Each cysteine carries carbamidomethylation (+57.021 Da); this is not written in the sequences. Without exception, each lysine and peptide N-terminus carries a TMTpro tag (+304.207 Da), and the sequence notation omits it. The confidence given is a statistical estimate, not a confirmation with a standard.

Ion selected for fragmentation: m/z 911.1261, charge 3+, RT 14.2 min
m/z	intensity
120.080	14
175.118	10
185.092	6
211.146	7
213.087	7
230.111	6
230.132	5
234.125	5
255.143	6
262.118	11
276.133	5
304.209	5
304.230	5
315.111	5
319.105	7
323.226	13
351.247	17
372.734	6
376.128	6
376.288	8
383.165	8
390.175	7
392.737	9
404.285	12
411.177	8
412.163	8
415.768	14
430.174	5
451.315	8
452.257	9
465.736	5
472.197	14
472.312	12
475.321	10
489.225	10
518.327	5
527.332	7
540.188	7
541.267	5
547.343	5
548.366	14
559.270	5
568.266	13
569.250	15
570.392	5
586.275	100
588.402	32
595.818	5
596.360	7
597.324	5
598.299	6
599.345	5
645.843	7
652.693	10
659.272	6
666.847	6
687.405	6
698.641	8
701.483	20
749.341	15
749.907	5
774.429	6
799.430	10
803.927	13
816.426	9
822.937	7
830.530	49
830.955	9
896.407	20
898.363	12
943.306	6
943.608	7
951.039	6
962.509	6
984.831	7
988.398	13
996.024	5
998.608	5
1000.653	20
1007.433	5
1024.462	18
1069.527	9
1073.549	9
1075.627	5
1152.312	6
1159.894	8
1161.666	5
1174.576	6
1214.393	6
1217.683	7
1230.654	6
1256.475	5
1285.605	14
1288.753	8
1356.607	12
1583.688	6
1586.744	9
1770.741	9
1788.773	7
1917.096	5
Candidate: VALLELGCGTGANFQFYPPGCR
Chance of being right: 99%
Competing matches: none in contention
Modifications: only the fixed ones
Precursor mass error: -0.7 ppm
Bonds covered: 15 of 21
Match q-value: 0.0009
Source protein: Thiol S-methyltransferase TMT1B (TMT1B, Q6UX53)
Organism: Homo sapiens
Fragment assignments:
- imm. F, 120.080
- y1, 175.118
- internal TGA, 230.111
- internal NF-CO, 234.125
- internal NF, 262.118
- internal FQ, 276.133
- internal PGC, 315.111
- internal CGT, 319.105
- internal GCGT, 376.128
- a1, 376.288
- internal NFQ, 390.175
- b1, 404.285
- internal PPGC, 412.163
- y4-NH3, 472.197
- b2, 475.321
- y4, 489.225
- y5-NH3, 569.250
- b3-H2O, 570.392
- y5, 586.275
- b3, 588.402
- b4, 701.483
- y6, 749.341
- b5, 830.530
- y7, 896.407
- b6, 943.608
- b7, 1000.653
- y8-NH3, 1007.433
- y8, 1024.462
- b9, 1217.683
- y11, 1356.607
- y16-H2O, 1770.741
- y16, 1788.773

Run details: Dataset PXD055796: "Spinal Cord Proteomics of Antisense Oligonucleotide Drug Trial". Biological source: Homo sapiens. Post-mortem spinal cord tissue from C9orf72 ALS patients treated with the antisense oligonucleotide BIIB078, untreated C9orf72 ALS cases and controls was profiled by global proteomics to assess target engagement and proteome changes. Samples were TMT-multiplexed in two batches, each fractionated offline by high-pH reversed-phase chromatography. The sample: run type: fraction series; material: spinal cord tissue; extract: high-pH reversed-phase peptide fraction; fraction: 25. Digested with trypsin. The peptide ions were fragmented by HCD; the mass spectrometer was Orbitrap Astral.